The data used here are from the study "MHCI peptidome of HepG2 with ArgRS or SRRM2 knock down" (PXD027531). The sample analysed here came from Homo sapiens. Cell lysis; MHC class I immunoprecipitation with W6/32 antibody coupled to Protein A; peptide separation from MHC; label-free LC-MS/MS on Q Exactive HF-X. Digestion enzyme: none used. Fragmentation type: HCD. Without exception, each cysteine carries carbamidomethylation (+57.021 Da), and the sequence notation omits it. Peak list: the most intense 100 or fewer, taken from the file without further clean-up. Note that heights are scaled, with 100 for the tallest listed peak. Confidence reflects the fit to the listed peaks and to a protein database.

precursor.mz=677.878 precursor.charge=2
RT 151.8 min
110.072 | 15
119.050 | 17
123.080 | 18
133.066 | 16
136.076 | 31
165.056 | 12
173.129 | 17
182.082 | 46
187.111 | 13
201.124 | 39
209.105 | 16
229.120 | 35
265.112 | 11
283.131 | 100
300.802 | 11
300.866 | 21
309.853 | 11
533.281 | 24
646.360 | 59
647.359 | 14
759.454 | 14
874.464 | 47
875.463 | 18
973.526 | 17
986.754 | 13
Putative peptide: HANPLLIDVVTY, 99%
Mods: none
Calculated mass: 1353.7293 Da
Intensity explained: 65%
Protein: Apolipoprotein B-100 (APOB, P04114)
Explained peaks: y2 at 283.131; b6 at 646.360; y1 at 182.082; VT internal at 201.124; ID internal at 229.120; immonium Y at 136.076; b5 at 533.281; VT-CO internal at 173.129; b2 at 209.105; immonium H at 110.072; b7 at 759.454; b6 iso1 at 647.359